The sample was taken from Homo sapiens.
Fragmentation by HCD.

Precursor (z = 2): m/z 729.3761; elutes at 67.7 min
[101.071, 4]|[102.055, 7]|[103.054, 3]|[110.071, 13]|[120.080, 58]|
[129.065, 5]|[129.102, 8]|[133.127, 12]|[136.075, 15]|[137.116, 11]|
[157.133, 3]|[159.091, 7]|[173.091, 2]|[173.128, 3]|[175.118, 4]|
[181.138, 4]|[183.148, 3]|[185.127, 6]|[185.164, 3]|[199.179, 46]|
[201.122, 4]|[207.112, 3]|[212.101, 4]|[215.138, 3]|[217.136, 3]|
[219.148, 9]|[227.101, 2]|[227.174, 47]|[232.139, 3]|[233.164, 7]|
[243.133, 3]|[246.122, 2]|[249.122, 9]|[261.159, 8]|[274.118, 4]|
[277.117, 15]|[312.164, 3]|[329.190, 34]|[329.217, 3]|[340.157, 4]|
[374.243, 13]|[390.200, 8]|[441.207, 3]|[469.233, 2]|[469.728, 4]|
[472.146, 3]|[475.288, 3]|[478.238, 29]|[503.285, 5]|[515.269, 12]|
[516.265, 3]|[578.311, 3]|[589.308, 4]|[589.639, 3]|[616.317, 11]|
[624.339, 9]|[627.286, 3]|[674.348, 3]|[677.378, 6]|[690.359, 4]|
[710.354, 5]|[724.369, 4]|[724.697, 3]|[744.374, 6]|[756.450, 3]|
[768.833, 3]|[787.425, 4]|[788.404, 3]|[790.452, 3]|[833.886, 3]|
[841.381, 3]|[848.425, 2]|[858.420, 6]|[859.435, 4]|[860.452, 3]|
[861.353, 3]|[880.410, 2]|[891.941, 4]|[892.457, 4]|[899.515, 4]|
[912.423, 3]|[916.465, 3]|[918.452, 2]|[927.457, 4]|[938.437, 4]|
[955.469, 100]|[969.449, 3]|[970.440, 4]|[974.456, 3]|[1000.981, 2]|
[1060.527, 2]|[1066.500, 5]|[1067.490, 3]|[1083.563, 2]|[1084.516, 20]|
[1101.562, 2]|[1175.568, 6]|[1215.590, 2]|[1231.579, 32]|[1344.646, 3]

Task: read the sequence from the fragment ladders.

From precursor m/z 729.3761 and charge 2+, the neutral mass comes to 1456.738 Da.

Starting from water plus a proton (19.018), the y series reads from the C-terminus:
y1 175.118: +156.100 = R
y2 232.139: +57.021 = G
y3 329.190: +97.051 = P
y4 515.269: +186.079 = W
y5 616.317: +101.048 = T
y6 744.374: +128.057 = Q
y7 858.420: +114.046 = N
y8 955.469: +97.049 = P
y9 1084.516: +129.047 = E
y10 1231.579: +147.063 = F
Remaining mass between the last y ion and MH+: 226.17 = tentatively L/I + L/I

b ladder from the N-terminus, baseline proton = 1.007:
b2 227.174: +226.167 = tentatively L/I + L/I
b3 374.243: +147.069 = F
b4 503.285: +129.042 = E

These singly charged ions give only part of the sequence: (226.167 Da)FEPNQTWPGR.

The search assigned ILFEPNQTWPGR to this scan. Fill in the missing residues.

The gap of 226.167 is IL, calculated 226.168.
Its calculated mass is 1456.746 Da, and the precursor gives 1456.738.

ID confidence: almost certain, 99%
Annotated peaks:
* 101.071 = imm(Q)
* 102.055 = imm(E)
* 120.080 = imm(F)
* 159.091 = imm(W)
* 175.118 = y1
* 199.179 = a2
* 212.101 = int. PN
* 227.101 = int. EP
* 227.174 = b2
* 232.139 = y2
* 233.164 = int. LF-CO
* 249.122 = int. FE-CO
* 261.159 = int. LF
* 277.117 = int. FE
* 312.164 = y3-NH3
* 329.190 = y3
* 340.157 = int. PNQ
* 374.243 = b3
* 390.200 = int. LFE
* 441.207 = int. PNQT
* 469.233 = y8-H2O^2
* 469.728 = y8-NH3^2
* 475.288 = a4
* 478.238 = y8^2
* 503.285 = b4
* 515.269 = y4
* 616.317 = y5
* 627.286 = int. PNQTW
* 744.374 = y6
* 858.420 = y7
* 938.437 = y8-NH3
* 955.469 = y8
* 1066.500 = y9-H2O
* 1067.490 = y9-NH3
* 1084.516 = y9
* 1231.579 = y10